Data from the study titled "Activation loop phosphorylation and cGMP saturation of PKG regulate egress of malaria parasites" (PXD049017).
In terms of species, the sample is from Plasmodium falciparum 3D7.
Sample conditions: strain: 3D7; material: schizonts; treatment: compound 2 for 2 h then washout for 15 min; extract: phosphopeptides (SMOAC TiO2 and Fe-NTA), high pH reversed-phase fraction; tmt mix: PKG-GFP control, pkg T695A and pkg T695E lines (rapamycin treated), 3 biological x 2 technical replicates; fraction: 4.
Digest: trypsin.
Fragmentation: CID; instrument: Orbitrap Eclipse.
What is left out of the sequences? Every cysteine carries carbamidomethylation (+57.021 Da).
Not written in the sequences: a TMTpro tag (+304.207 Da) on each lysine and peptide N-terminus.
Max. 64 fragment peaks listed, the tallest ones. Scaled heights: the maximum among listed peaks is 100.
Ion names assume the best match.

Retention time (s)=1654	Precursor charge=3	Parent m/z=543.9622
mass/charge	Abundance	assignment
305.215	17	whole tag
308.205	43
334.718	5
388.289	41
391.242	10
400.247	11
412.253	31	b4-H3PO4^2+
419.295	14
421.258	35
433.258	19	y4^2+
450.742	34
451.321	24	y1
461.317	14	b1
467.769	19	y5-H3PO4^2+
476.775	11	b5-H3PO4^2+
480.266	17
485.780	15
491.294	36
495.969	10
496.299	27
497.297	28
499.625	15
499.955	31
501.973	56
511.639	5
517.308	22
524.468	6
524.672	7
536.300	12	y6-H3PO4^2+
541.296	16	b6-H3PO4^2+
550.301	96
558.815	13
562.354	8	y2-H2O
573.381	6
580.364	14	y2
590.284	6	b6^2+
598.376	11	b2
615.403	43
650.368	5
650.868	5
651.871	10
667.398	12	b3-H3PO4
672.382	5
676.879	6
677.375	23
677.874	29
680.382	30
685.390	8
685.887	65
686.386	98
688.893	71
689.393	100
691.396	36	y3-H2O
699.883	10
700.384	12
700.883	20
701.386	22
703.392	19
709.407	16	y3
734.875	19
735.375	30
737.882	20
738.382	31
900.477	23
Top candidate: RHS[+79.9663]REEK (prob. 0.99)
Modified residues: phosphorylation on S3
Mass error: +0.2 ppm
Cleavages seen: 6 of 6
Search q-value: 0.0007
From protein: RNA-binding protein, putative (PF3D7_1004400, Q8IJZ3)
Location: 216-222
Neutral mass: 1628.865 Da
Order taken from the database: none